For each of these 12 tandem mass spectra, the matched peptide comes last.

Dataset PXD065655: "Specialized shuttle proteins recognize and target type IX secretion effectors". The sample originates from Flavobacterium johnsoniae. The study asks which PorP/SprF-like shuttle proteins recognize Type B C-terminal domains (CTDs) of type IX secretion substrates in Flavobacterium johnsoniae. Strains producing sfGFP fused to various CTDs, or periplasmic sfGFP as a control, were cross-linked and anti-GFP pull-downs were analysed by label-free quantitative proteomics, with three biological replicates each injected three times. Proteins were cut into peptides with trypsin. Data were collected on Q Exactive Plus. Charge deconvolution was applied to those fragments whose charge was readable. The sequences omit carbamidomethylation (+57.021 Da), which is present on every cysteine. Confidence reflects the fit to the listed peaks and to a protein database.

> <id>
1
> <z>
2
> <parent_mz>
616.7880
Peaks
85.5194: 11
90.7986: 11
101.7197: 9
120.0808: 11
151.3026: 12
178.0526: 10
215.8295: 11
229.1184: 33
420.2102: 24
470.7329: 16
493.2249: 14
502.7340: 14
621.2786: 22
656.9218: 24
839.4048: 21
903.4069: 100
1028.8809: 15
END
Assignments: 493.2249 is y5 | 621.2786 is y6 | 903.4069 is y9 | 502.7340 is y10++ | 229.1184 is b2 | 470.7329 is y10-CH4SO++
Proposed peptide: LDTPGQQGGGM(+15.99)R (confidence 0.90)

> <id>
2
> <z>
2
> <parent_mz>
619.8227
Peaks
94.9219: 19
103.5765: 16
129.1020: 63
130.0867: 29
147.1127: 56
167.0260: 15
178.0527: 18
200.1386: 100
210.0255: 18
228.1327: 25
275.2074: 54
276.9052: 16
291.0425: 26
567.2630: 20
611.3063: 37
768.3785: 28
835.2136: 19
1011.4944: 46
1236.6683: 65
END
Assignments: 147.1127 is y1 | 275.2074 is y2 | 768.3785 is y6 | 1011.4944 is y8 | 228.1327 is b2 | 129.1020 is y1-H2O | 130.0867 is y1-NH3 | 200.1386 is a2 | 611.3063 is prec-NH3++
Proposed peptide: NLDKYNTDKK (confidence 0.90)

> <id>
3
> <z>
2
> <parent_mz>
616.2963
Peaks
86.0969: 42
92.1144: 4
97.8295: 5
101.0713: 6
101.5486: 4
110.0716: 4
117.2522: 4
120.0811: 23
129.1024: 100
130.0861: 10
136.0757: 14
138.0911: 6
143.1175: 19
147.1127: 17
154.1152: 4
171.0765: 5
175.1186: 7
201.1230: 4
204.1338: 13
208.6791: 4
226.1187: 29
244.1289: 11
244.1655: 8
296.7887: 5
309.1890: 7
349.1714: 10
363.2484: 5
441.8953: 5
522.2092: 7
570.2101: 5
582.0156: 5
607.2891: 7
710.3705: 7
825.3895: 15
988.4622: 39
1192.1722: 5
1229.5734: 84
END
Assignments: 147.1127 is y1 | 349.1714 is y3 | 710.3705 is y6 | 988.4622 is y8 | 244.1289 is b2 | 129.1024 is y1-H2O | 130.0861 is y1-NH3 | 226.1187 is b2-H2O | 607.2891 is prec-H2O++ | 201.1230 is int(LS) | 86.0969 is Imm-L/I | 120.0811 is Imm-F | 136.0757 is Imm-Y
Proposed peptide: DKYDFTLSDK (confidence 0.99)

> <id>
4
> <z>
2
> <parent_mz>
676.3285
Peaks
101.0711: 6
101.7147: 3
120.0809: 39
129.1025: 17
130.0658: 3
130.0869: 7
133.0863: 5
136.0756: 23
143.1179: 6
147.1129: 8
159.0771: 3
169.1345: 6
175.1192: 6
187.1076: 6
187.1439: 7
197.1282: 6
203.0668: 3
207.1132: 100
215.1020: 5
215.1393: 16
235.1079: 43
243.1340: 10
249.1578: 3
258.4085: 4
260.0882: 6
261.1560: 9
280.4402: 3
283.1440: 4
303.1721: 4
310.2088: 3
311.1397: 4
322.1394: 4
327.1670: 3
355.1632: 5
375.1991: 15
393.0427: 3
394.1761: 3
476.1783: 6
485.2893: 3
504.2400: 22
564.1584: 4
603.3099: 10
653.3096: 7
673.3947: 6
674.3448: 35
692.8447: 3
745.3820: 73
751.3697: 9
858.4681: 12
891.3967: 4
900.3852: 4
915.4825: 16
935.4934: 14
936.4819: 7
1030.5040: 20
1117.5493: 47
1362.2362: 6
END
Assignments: 147.1129 is y1 | 261.1560 is y3 | 375.1991 is y4 | 504.2400 is y5 | 603.3099 is y6 | 674.3448 is y7 | 745.3820 is y8 | 858.4681 is y9 | 915.4825 is y10 | 1117.5493 is y12 | 235.1079 is b2 | 322.1394 is b3 | 129.1025 is y1-H2O | 130.0869 is y1-NH3 | 187.1076 is y2-NH3 | 476.1783 is b5-H2O | 207.1132 is a2 | 203.0668 is int(SD) | 260.0882 is int(SDG) | 120.0809 is Imm-F
Proposed peptide: SFSDGLAAVENGGK (confidence 0.99)

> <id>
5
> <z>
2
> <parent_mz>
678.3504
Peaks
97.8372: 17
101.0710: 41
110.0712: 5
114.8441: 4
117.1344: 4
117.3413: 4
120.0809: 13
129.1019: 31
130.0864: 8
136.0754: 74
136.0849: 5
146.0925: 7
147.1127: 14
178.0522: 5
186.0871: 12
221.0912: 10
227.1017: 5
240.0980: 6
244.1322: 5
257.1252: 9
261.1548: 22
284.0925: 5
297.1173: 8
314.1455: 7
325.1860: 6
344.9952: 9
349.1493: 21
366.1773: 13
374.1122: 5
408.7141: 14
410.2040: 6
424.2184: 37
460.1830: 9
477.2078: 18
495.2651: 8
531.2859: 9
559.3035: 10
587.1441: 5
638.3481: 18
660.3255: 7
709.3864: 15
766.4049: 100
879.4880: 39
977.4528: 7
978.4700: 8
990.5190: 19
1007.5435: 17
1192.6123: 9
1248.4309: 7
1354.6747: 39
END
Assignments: 147.1127 is y1 | 261.1548 is y2 | 424.2184 is y3 | 638.3481 is y5 | 709.3864 is y6 | 766.4049 is y7 | 879.4880 is y8 | 1007.5435 is y9 | 221.0912 is b2 | 349.1493 is b3 | 477.2078 is b4 | 129.1019 is y1-H2O | 130.0864 is y1-NH3 | 244.1322 is y2-NH3 | 990.5190 is y9-NH3 | 559.3035 is y10-H2O++ | 460.1830 is b4-NH3 | 186.0871 is int(GQ) | 257.1252 is int(QQ) | 314.1455 is int(GQQ) | 101.0710 is Imm-Q | 136.0754 is Imm-Y
Proposed peptide: YGQQIGATIYNK (confidence 0.99)

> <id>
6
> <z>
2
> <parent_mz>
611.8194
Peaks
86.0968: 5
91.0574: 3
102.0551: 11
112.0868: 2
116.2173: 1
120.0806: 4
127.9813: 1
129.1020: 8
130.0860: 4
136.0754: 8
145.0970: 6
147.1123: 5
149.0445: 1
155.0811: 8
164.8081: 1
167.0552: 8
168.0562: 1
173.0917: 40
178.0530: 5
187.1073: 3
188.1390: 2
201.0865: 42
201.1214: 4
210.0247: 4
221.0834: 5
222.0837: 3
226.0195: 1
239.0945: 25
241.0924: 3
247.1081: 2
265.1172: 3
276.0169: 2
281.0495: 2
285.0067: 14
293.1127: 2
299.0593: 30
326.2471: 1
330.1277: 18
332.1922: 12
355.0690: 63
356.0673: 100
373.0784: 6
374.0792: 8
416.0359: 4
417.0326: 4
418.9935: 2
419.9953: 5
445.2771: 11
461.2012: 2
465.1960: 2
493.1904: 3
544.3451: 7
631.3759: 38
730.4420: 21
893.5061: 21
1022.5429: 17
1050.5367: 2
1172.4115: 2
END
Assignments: 147.1123 is y1 | 332.1922 is y3 | 445.2771 is y4 | 544.3451 is y5 | 631.3759 is y6 | 730.4420 is y7 | 893.5061 is y8 | 1022.5429 is y9 | 201.0865 is b2 | 330.1277 is b3 | 493.1904 is b4 | 129.1020 is y1-H2O | 130.0860 is y1-NH3 | 173.0917 is a2 | 465.1960 is a4 | 187.1073 is int(VS) | 265.1172 is int(EY-CO) | 293.1127 is int(EY) | 86.0968 is Imm-L/I | 102.0551 is Imm-E | 136.0754 is Imm-Y
Proposed peptide: AEEYVSVLGQK (confidence 0.99)

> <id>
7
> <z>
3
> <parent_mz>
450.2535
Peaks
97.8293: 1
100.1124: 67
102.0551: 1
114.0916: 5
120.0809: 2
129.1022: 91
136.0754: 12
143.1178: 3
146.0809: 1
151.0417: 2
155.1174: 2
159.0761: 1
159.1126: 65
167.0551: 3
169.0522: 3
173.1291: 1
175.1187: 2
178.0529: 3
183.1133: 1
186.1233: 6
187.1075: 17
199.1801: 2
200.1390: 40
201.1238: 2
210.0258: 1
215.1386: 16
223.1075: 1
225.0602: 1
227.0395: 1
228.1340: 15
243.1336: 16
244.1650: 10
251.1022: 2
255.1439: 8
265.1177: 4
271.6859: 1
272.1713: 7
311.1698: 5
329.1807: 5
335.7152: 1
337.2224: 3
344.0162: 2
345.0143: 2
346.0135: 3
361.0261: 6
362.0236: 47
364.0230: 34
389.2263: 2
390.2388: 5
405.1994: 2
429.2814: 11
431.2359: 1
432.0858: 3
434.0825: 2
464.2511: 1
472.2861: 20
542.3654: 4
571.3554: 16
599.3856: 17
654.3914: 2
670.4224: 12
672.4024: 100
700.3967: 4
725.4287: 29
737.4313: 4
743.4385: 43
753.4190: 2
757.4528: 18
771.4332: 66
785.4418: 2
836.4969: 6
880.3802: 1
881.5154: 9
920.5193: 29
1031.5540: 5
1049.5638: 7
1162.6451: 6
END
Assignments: 244.1650 is y2 | 429.2814 is y4 | 542.3654 is y5 | 271.6859 is y5++ | 599.3856 is y6 | 670.4224 is y7 | 335.7152 is y7++ | 757.4528 is y8 | 920.5193 is y9 | 1049.5638 is y10 | 1162.6451 is y11 | 187.1075 is b2 | 129.1022 is y1-H2O | 1031.5540 is y10-H2O | 159.1126 is a2 | 228.1340 is int(GLG) | 329.1807 is int(SAGL) | 102.0551 is Imm-E | 136.0754 is Imm-Y
Proposed peptide: SVLEYSAGLGKPK (confidence 0.99)

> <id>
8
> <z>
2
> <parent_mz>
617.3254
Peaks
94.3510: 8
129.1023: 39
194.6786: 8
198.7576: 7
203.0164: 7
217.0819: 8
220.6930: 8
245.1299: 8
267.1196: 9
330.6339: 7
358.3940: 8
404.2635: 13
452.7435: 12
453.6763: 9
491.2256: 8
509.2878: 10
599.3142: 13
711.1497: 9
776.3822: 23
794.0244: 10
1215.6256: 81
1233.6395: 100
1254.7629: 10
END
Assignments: 404.2635 is y3 | 776.3822 is y6 | 452.7435 is y7++ | 509.2878 is y8++ | 217.0819 is b2 | 1233.6395 is prec
Proposed peptide: ESLKEQDTKR (confidence 0.90)

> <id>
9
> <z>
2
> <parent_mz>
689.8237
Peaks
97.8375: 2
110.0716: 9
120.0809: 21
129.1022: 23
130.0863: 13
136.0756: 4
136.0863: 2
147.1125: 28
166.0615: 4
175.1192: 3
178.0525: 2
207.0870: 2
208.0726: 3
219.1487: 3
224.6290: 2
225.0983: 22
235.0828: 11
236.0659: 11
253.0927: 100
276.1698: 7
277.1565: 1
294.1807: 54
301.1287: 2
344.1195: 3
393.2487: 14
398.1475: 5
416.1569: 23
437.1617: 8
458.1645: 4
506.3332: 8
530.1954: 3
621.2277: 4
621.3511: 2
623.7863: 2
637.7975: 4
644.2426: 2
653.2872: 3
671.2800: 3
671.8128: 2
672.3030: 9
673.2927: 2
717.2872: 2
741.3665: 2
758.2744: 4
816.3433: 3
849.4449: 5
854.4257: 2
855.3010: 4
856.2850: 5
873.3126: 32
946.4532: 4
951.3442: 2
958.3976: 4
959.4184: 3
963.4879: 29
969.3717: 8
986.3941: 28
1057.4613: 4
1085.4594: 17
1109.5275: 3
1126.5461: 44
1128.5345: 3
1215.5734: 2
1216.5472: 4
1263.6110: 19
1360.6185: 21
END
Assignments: 147.1125 is y1 | 294.1807 is y2 | 393.2487 is y3 | 506.3332 is y4 | 849.4449 is y7 | 963.4879 is y8 | 1126.5461 is y9 | 1263.6110 is y10 | 253.0927 is b2 | 416.1569 is b3 | 530.1954 is b4 | 644.2426 is b5 | 873.3126 is b7 | 437.1617 is b7++ | 986.3941 is b8 | 1085.4594 is b9 | 129.1022 is y1-H2O | 130.0863 is y1-NH3 | 276.1698 is y2-H2O | 277.1565 is y2-NH3 | 946.4532 is y8-NH3 | 1109.5275 is y9-NH3 | 235.0828 is b2-H2O | 398.1475 is b3-H2O | 855.3010 is b7-H2O | 856.2850 is b7-NH3 | 969.3717 is b8-NH3 | 225.0983 is a2 | 958.3976 is a8 | 1057.4613 is a9 | 301.1287 is int(HY) | 344.1195 is int(NND) | 458.1645 is int(NNND) | 110.0716 is Imm-H | 120.0809 is Imm-F | 136.0756 is Imm-Y
Proposed peptide: DHYNNNDIVFK (confidence 0.99)

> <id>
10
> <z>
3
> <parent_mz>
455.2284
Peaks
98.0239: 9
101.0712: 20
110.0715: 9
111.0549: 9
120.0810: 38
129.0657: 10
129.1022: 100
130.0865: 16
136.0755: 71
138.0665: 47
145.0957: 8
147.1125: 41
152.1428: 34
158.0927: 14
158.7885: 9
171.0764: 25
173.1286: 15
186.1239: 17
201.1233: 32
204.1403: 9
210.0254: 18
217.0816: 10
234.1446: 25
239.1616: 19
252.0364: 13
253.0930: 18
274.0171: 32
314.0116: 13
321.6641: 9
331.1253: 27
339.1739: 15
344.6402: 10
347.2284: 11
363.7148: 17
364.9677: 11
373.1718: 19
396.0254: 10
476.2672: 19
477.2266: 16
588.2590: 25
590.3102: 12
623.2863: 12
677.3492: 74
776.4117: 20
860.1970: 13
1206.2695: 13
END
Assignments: 147.1125 is y1 | 234.1446 is y2 | 347.2284 is y3 | 476.2672 is y4 | 590.3102 is y5 | 677.3492 is y6 | 339.1739 is y6++ | 776.4117 is y7 | 373.1718 is b3 | 588.2590 is b5 | 129.1022 is y1-H2O | 130.0865 is y1-NH3 | 331.1253 is int(SNE) | 101.0712 is Imm-Q
Proposed peptide: DKESQVSNELSK (confidence 0.99)

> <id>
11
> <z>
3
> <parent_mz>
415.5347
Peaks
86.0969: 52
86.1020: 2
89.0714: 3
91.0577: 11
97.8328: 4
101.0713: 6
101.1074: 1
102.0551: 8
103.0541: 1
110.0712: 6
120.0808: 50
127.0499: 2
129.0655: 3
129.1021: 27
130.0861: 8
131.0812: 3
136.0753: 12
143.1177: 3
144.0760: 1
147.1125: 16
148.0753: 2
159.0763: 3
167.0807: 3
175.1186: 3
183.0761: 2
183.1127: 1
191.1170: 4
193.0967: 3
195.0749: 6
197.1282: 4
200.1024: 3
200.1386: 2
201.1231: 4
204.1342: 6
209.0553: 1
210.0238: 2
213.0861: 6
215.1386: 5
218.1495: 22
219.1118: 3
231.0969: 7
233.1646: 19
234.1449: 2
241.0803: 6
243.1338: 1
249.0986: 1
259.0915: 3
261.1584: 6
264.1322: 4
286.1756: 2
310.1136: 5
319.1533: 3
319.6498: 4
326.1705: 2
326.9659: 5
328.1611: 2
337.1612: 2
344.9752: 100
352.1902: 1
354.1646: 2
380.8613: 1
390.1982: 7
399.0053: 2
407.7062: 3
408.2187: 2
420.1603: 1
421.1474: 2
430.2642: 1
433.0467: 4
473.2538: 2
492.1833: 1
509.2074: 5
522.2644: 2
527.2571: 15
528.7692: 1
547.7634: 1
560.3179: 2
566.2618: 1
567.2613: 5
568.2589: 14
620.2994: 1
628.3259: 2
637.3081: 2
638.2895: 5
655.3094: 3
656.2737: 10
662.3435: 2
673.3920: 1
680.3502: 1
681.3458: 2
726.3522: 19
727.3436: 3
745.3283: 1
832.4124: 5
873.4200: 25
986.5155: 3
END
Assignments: 147.1125 is y1 | 218.1495 is y2 | 390.1982 is y4 | 527.2571 is y5 | 264.1322 is y5++ | 655.3094 is y6 | 328.1611 is y6++ | 726.3522 is y7 | 873.4200 is y8 | 259.0915 is b2 | 129.1021 is y1-H2O | 130.0861 is y1-NH3 | 200.1386 is y2-H2O | 201.1231 is y2-NH3 | 637.3081 is y6-H2O | 638.2895 is y6-NH3 | 319.1533 is y6-H2O++ | 319.6498 is y6-NH3++ | 241.0803 is b2-H2O | 354.1646 is b3-H2O | 102.0551 is a1 | 231.0969 is a2 | 191.1170 is int(FA-CO) | 200.1024 is int(AQ) | 215.1386 is int(EI-CO) | 219.1118 is int(FA) | 233.1646 is int(IF-CO) | 243.1338 is int(EI) | 261.1584 is int(IF) | 310.1136 is int(HGD) | 337.1612 is int(AQH) | 86.0969 is Imm-L/I | 101.0713 is Imm-Q | 101.1074 is Imm-K | 110.0712 is Imm-H | 120.0808 is Imm-F
Proposed peptide: EEIFAQHGDAK (confidence 0.99)

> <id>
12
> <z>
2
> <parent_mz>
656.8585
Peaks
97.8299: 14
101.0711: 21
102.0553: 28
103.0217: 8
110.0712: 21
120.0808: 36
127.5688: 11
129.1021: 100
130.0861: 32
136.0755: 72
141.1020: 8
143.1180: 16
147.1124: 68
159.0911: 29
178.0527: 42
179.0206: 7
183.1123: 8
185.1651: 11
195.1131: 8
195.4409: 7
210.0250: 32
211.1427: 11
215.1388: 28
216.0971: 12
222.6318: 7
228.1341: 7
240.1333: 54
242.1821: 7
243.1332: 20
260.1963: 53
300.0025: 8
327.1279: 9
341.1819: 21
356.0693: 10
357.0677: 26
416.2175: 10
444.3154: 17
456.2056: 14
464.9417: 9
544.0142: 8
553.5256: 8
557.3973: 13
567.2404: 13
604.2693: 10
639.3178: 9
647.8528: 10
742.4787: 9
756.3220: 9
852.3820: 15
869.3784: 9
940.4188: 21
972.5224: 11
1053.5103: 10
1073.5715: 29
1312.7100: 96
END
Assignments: 147.1124 is y1 | 260.1963 is y2 | 444.3154 is y4 | 557.3973 is y5 | 742.4787 is y7 | 972.5224 is y9 | 1073.5715 is y10 | 240.1333 is b2 | 341.1819 is b3 | 456.2056 is b4 | 756.3220 is b7 | 869.3784 is b8 | 940.4188 is b9 | 1053.5103 is b10 | 129.1021 is y1-H2O | 130.0861 is y1-NH3 | 852.3820 is b8-NH3 | 647.8528 is prec-H2O++ | 1312.7100 is prec | 101.0711 is Imm-Q
Proposed peptide: (-17.03)-QKTDDNALAILK (confidence 0.99)